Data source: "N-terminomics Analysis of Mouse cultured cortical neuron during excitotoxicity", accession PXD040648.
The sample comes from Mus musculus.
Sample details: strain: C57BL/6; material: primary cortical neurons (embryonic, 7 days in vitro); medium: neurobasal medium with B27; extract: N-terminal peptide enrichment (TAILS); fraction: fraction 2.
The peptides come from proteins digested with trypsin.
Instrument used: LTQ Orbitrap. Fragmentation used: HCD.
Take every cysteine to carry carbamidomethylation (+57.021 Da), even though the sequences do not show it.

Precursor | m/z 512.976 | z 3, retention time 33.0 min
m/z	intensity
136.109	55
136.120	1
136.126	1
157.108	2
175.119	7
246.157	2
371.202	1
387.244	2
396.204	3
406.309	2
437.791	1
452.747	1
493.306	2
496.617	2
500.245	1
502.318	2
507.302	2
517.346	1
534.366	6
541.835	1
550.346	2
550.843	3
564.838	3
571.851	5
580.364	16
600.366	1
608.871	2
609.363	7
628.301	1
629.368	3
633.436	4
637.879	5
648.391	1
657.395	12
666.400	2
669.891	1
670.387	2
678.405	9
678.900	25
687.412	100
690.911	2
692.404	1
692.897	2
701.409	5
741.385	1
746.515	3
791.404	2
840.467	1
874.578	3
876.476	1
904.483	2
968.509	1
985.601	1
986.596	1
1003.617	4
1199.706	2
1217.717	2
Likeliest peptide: (me2+4)-MVDREQLVQK(me2+4)AR
Confidence in the match: 90%
Explained intensity: 81%
Source protein: 14-3-3 protein gamma (Ywhag, P61982)
Residues: 1-12
Taxon: Mus musculus
Precursor neutral mass: 1535.906 Da
Order not shown by the fragments: none
Marked peaks: 687.412 y11(2+), 136.109 a1, 678.900 y11-NH3(2+), 580.364 y9(2+), 678.405 y11-H2O(2+), 175.119 y1, 534.366 y4, 637.879 y10(2+), 571.851 y9-NH3(2+), 633.436 y5, 1003.617 y8, 629.368 y10-NH3(2+), 396.204 b6(2+), 874.578 y7, 746.515 y6, 507.302 precursor-NH3(3+), 406.309 y3, 387.244 y9(3+), 502.318 y8(2+), 791.404 b6, 904.483 b7, 493.306 y8-H2O(2+), 246.157 y2, 157.108 y1-H2O, 452.747 b7(2+), 986.596 y8-NH3, 371.202 int. VDR, 500.245 int. VDRE, 985.601 y8-H2O, 437.791 y7(2+)